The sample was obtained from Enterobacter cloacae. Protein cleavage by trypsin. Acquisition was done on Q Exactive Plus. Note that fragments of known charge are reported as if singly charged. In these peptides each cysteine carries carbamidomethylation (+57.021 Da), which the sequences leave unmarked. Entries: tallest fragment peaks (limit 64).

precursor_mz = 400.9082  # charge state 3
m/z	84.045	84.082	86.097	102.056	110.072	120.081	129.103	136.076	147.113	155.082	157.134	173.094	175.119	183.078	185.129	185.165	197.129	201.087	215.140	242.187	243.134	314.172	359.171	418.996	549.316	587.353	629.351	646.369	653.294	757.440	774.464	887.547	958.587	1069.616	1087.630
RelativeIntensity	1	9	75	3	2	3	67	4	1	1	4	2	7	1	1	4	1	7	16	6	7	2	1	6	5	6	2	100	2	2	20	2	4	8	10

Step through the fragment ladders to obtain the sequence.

Precursor m/z = 400.9082, charge = 3+, neutral mass = 1199.703 Da.

y series, read from the C-terminus, beginning at water plus a proton (19.018):
y1 175.119: +156.101 = R
y 549.316: +374.197 = a gap that this step does not resolve
y 646.369: +97.053 = P
y 774.464: +128.095 = K
y 887.547: +113.083 = L/I
y 958.587: +71.040 = A
y 1087.630: +129.043 = E
Delta (MH+ - last y): 113.08 = L/I

b series read N-terminus first; origin at a proton (1.007):
b2 243.134: +242.127 = a gap, perhaps E + L/I, or K + N
b3 314.172: +71.038 = A

So far the sequence reads LEALKP[374.197 Da]R, with masses in place of the unread parts. Each L may be isoleucine.

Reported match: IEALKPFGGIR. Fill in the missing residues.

- FGGI: calculated 374.195, observed 374.197
Total: 1199.703 Da calculated, 1199.703 Da from the precursor.

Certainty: confident, 99%
Fragment annotation: 175.119 -> y1 +R, 549.316 -> y5, 646.369 -> y6 +P, 774.464 -> y7 +K, 887.547 -> y8 +L, 958.587 -> y9 +A, 1087.630 -> y10 +E, 243.134 -> b2 +IE, 314.172 -> b3 +A, 757.440 -> y7-NH3, 1069.616 -> y10-H2O, 215.140 -> a2, 157.134 -> int(AL-CO), 173.094 -> int(EA-CO), 183.078 -> int(EA-H2O), 185.129 -> int(AL), 201.087 -> int(EA), 242.187 -> int(LK), 359.171 -> int(PFGG), 84.045 -> imm E-H2O, 84.082 -> imm K-NH3, 86.097 -> imm L/I, 102.056 -> imm E, 120.081 -> imm F